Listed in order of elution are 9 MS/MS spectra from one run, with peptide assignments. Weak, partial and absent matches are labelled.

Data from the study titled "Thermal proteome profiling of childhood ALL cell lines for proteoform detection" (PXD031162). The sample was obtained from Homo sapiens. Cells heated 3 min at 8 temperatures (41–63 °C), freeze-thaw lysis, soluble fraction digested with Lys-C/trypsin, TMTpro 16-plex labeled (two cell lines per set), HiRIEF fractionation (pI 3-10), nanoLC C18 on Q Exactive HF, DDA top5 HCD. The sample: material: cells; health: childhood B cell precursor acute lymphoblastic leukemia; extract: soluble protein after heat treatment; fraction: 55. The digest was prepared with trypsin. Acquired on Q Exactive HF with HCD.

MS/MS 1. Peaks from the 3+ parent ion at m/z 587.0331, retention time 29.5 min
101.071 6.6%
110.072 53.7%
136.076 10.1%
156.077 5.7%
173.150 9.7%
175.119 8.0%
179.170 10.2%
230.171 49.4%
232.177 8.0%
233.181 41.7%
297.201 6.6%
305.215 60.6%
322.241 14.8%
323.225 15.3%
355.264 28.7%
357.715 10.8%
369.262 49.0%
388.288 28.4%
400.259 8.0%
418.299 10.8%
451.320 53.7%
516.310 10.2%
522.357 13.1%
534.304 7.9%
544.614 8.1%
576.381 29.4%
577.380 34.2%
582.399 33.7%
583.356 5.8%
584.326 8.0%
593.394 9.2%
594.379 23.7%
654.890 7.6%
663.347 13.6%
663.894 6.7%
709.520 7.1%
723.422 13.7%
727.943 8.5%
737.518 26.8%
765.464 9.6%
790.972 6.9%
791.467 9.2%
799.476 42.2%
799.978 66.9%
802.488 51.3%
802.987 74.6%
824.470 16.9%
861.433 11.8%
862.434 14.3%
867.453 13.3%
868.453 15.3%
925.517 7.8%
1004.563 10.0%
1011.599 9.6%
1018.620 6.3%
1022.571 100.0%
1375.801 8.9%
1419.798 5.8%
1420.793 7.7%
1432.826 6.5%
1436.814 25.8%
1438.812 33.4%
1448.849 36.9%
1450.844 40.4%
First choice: (tmtpro)-K(tmtpro)PTTEE(me)K(tmtpro)
Posterior probability: 90%
Other candidates: -
Peak labels: whole tag = 305.22, b1++ = 369.26, y1 = 451.32, b5++ = 583.36, y2 = 594.38, b6++ = 654.89, a1 = 709.52, y3 = 723.42, b1 = 737.52, y4 = 824.47, y5 = 925.52, y6-H2O = 1004.56, y6 = 1022.57

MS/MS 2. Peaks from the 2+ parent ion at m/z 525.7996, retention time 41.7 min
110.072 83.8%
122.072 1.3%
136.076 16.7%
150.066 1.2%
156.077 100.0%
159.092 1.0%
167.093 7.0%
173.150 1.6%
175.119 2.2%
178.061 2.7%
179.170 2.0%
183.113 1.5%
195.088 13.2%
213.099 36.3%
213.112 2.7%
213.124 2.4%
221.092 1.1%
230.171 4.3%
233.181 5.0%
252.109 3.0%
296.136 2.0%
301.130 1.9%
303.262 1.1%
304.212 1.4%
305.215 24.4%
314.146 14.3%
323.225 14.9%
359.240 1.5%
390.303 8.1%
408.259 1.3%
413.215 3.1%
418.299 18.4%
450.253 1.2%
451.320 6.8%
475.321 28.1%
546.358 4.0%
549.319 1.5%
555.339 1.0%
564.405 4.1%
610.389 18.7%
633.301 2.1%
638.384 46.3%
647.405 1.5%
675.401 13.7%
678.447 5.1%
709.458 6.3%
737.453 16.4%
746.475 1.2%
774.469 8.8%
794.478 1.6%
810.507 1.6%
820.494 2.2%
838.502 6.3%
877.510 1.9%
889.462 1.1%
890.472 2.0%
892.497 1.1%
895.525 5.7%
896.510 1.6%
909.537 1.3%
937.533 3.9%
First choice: (tmtpro)-LGYVTGH
Posterior probability: 99%
Other candidates: -
Peak labels: Imm-H = 110.07, Imm-Y = 136.08, y1 = 156.08, y2-H2O = 195.09, y2 = 213.10, internal GY = 221.09, y3-H2O = 296.14, whole tag = 305.22, y3 = 314.15, a1 = 390.30, y4 = 413.22, b1 = 418.30, b2 = 475.32, a3 = 610.39, y6 = 633.30, b3 = 638.38, a4 = 709.46, b4 = 737.45, a5 = 810.51, b5-H2O = 820.49, b5 = 838.50, b6-H2O = 877.51, b6 = 895.53

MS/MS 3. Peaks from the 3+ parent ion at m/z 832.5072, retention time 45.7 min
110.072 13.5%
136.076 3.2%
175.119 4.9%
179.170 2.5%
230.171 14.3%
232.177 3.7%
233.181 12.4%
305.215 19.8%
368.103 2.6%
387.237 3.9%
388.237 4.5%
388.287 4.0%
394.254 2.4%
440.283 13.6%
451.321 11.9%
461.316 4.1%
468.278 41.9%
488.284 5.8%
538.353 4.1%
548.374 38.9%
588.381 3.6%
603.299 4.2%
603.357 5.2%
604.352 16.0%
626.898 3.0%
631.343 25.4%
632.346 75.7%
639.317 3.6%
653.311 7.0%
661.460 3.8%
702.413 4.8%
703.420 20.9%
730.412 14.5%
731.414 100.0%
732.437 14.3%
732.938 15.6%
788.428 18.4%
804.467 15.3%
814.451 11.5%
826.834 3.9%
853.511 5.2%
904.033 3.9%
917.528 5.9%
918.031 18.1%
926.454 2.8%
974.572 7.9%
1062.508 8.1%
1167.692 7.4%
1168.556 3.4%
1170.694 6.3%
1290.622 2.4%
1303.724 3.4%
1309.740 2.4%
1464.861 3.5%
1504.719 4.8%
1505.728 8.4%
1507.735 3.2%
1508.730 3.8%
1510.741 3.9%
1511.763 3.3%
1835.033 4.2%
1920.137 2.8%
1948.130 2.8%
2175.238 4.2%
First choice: (tmtpro)-RPN(deam)FK(tmtpro)PDIQEIPK(tmtpro)
Posterior probability: 55%
Other candidates: (tmtpro)-RPNFK(tmtpro)PDIQEIPK(tmtpro) with an M+1 precursor 15%; (tmtpro)-RPNFK(tmtpro)PDIQ(deam)EIPK(tmtpro) 5%
Either deamidation, or the instrument picked a heavier isotope.
Peak labels (best match): whole tag = 305.22, y4-NH3++ = 387.24, y1 = 451.32, b1 = 461.32, y2 = 548.37, b5++ = 626.90, y3 = 661.46, b7++ = 732.94, p-NH3+++ = 826.83, b9++ = 853.51, b10++ = 918.03, b11++ = 974.57, b7 = 1464.86, b10 = 1835.03, y11-H2O = 1920.14, b11 = 1948.13

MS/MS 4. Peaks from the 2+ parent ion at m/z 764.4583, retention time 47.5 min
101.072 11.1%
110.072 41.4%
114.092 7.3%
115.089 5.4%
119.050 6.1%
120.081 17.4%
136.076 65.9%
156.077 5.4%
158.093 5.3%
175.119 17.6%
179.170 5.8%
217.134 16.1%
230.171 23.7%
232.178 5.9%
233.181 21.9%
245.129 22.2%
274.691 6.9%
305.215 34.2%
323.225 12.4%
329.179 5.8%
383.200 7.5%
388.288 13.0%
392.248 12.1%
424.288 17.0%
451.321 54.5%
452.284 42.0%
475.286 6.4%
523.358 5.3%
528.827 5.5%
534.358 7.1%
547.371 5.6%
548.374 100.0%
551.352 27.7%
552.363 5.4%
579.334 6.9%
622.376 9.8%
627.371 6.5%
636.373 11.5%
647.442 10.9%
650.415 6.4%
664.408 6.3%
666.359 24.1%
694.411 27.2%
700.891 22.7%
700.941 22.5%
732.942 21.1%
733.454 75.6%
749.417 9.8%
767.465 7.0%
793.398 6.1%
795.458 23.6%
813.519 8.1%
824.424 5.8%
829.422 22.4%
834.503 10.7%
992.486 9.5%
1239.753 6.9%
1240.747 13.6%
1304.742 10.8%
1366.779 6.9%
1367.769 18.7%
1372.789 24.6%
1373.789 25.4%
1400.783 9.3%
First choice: (tmtpro)-FVE(me)TPGQK(tmtpro)
Posterior probability: 90%
Other candidates: -
Peak labels: Imm-Q = 101.07, Imm-F = 120.08, whole tag = 305.22, a1 = 424.29, y1 = 451.32, b1 = 452.28, a2 = 523.36, b2 = 551.35, b3 = 694.41, y4 = 733.45, a4 = 767.47, b4 = 795.46, y5 = 834.50

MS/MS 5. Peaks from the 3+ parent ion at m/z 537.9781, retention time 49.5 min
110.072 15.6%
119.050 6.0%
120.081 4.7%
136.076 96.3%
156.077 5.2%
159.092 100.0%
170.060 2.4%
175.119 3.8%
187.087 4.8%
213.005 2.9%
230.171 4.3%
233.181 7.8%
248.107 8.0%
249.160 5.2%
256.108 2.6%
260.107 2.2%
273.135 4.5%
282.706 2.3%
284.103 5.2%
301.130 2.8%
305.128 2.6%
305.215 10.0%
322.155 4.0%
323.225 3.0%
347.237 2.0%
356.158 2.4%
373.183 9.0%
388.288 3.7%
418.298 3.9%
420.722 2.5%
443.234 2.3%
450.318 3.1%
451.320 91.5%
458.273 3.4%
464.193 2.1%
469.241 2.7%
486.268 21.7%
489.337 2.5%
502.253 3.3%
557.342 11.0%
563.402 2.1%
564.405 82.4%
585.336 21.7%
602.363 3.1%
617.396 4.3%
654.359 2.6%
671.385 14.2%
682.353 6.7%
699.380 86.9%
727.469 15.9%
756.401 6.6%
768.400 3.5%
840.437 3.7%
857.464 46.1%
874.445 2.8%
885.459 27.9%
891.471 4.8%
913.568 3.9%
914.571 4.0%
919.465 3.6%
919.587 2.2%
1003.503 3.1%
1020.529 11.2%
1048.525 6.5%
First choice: RSELVNWYLK(tmtpro)
Posterior probability: 99%
Other candidates: -
Peak labels: Imm-Y = 136.08, Imm-W = 159.09, internal NW-CO = 273.14, y2++ = 282.71, internal NW = 301.13, whole tag = 305.22, b3-NH3 = 356.16, b3 = 373.18, b7++ = 443.23, y1 = 451.32, a4 = 458.27, internal NWY = 464.19, b4-NH3 = 469.24, b4 = 486.27, a5 = 557.34, y2 = 564.41, b5 = 585.34, a6 = 671.39, b6-NH3 = 682.35, b6 = 699.38, y3 = 727.47, a7 = 857.46, b7 = 885.46, a8 = 1020.53, b8 = 1048.53

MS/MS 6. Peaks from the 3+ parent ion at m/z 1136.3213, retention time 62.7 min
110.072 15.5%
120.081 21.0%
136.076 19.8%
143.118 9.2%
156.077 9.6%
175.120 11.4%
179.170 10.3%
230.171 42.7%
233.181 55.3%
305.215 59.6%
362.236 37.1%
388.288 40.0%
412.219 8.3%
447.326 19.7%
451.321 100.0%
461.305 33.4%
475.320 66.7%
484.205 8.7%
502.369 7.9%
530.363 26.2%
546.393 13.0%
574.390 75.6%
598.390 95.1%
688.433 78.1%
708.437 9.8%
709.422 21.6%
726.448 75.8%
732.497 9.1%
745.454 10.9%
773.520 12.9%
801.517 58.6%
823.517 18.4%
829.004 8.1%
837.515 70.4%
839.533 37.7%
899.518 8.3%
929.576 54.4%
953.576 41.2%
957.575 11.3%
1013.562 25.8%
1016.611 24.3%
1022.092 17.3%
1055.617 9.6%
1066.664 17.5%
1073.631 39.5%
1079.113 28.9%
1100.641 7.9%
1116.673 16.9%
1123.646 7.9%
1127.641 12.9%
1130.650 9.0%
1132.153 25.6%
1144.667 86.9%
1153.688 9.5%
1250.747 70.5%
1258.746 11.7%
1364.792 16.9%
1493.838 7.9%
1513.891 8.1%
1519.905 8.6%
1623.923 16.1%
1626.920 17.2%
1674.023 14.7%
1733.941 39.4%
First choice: (tmtpro)-GLVNLQSGAPK(tmtpro)PE(me)ENPSLNIQFK(tmtpro)
Posterior probability: 80%
Other candidates: (tmtpro)-GLVNLQSGAPK(tmtpro)PEE(me)NPSLNIQFK(tmtpro) 5%
The fragments leave the site open.
Peak labels (best match): Imm-F = 120.08, whole tag = 305.22, b1 = 362.24, internal NPSL = 412.22, a2 = 447.33, y1 = 451.32, b2 = 475.32, internal PE(me)EN = 484.21, internal PK(tmtpro)-CO = 502.37, internal PK(tmtpro) = 530.36, a3 = 546.39, b3 = 574.39, y2 = 598.39, b4 = 688.43, y3-H2O = 708.44, y3-NH3 = 709.42, y3 = 726.45, a5 = 773.52, b5 = 801.52, b11-NH3++ = 829.00, b11++ = 837.52, y4 = 839.53, internal PK(tmtpro)PE(me)E = 899.52, b6 = 929.58, y5 = 953.58, b13++ = 957.58, internal PK(tmtpro)PE(me)EN = 1013.56, b7 = 1016.61, b14++ = 1022.09, b8-H2O = 1055.62, y6 = 1066.66, b8 = 1073.63, b15++ = 1079.11, a9 = 1116.67, y14-NH3++ = 1123.65, b16++ = 1127.64, p-NH3+++ = 1130.65, y14++ = 1132.15, b9 = 1144.67, y7 = 1153.69, y8 = 1250.75, y9 = 1364.79, y10 = 1493.84, b11 = 1674.02, y12 = 1733.94

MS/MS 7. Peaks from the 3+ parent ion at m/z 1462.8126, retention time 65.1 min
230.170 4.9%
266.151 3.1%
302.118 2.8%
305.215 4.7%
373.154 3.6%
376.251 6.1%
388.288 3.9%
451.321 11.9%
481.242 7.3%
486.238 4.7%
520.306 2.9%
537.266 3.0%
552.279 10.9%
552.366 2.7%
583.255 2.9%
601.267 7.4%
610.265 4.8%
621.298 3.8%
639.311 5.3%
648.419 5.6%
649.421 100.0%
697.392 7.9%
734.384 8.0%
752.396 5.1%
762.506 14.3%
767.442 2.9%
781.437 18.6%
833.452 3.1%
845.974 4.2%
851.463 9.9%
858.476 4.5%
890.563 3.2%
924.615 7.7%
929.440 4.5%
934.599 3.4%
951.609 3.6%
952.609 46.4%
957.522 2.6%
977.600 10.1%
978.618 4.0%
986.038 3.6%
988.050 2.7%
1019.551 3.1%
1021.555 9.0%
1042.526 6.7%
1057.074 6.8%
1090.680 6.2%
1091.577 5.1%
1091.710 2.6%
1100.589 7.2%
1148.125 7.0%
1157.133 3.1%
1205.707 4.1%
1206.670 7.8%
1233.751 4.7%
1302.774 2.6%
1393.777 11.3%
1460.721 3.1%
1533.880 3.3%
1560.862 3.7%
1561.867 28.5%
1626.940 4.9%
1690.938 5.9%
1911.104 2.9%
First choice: (tmtpro)-AGSK(tmtpro)PPSC(cam)PAPGPTGAASIVPSVPGM(ox)ALDLSQIPTK(tmtpro) with an M+1 precursor
Posterior probability: 95%
Other candidates: -
Peak labels: internal PAP = 266.15, internal PGM(ox) = 302.12, whole tag = 305.22, internal PGM(ox)A = 373.15, b1 = 376.25, y1 = 451.32, internal PGPTGA = 481.24, internal PGM(ox)AL = 486.24, b3 = 520.31, y2 = 552.37, internal PGM(ox)ALD = 601.27, internal PPSC(cam)PA = 610.27, y3 = 649.42, b8++ = 697.39, y4 = 762.51, b10++ = 781.44, y13++ = 845.97, b12++ = 858.48, y5 = 890.56, a4 = 924.62, b4-H2O = 934.60, b4 = 952.61, b14++ = 957.52, y6 = 977.60, b15++ = 986.04, b16++ = 1021.56, b17++ = 1057.07, y7 = 1090.68, b18-H2O++ = 1091.58, b18++ = 1100.59, b19-H2O++ = 1148.13, b19++ = 1157.13, y8 = 1205.71, b20++ = 1206.67, b7 = 1233.75, b8 = 1393.78, a10 = 1533.88, b10 = 1561.87, y13-CH4SO = 1626.94, y13 = 1690.94

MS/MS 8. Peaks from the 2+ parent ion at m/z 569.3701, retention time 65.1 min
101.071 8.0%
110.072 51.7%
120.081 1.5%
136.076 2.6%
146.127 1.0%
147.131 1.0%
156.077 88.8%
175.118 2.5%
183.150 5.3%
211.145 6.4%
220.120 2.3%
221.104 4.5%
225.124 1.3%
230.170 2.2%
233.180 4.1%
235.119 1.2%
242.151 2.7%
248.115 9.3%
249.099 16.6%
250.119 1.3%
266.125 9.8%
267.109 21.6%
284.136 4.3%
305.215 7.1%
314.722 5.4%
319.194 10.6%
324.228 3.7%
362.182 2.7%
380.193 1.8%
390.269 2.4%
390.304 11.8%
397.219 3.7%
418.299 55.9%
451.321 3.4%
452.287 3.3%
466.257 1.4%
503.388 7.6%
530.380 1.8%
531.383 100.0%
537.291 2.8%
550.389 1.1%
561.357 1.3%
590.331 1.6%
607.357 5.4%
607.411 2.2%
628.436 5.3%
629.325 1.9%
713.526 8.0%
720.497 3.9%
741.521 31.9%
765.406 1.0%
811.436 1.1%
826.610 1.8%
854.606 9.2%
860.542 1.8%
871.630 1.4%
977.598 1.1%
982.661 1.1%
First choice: (tmtpro)-LIPILQH
Posterior probability: 95%
Other candidates: -
Peak labels: Imm-Q = 101.07, Imm-H = 110.07, y1 = 156.08, internal IP-CO = 183.15, internal IP = 211.15, internal LQ = 242.15, y2-H2O = 266.13, y2-NH3 = 267.11, y2 = 284.14, whole tag = 305.22, internal IPI = 324.23, y3-NH3 = 380.19, a1 = 390.30, y3 = 397.22, b1 = 418.30, internal PILQ = 452.29, a2 = 503.39, b2 = 531.38, y5-NH3 = 590.33, y5 = 607.36, b3 = 628.44, a4 = 713.53, b4 = 741.52, a5 = 826.61, b5 = 854.61, b6 = 982.66

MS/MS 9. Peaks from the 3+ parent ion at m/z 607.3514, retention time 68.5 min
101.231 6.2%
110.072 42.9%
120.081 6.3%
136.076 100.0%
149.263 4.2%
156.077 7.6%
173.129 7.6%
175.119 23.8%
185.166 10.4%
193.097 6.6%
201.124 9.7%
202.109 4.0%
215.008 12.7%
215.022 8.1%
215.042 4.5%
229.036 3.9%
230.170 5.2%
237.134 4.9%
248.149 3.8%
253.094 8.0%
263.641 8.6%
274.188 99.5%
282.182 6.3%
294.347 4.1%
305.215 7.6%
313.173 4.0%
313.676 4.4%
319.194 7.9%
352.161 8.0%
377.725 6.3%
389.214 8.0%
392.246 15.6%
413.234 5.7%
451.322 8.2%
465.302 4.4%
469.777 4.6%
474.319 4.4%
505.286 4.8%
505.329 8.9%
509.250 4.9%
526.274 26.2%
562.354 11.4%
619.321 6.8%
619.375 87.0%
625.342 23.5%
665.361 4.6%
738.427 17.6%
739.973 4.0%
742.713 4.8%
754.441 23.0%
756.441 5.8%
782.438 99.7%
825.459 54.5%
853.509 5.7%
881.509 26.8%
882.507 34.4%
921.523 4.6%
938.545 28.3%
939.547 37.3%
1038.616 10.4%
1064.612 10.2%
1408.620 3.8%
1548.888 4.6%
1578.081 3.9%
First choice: (tmtpro)-SLGGYVLSLVHDVR with an M+1 precursor
Posterior probability: 99%
Other candidates: -
Peak labels: Imm-H = 110.07, Imm-Y = 136.08, internal LS-CO = 173.13, y1 = 175.12, internal LS = 201.12, internal VH = 237.13, internal HD = 253.09, y4++ = 263.64, y2 = 274.19, whole tag = 305.22, y5++ = 313.17, y5++ 13C = 313.68, internal VHD = 352.16, y3 = 389.21, b1 = 392.25, y7++ = 413.23, y8++ = 469.78, b2 = 505.33, y4-NH3 = 509.25, y4 = 526.27, b3 = 562.35, b4 = 619.38, y5 = 625.34, y6 = 738.43, a5 = 754.44, b5 = 782.44, y7 = 825.46, a6 = 853.51, b6 = 881.51, b6 13C = 882.51, y8-NH3 = 921.52, y8 = 938.55, y8 13C = 939.55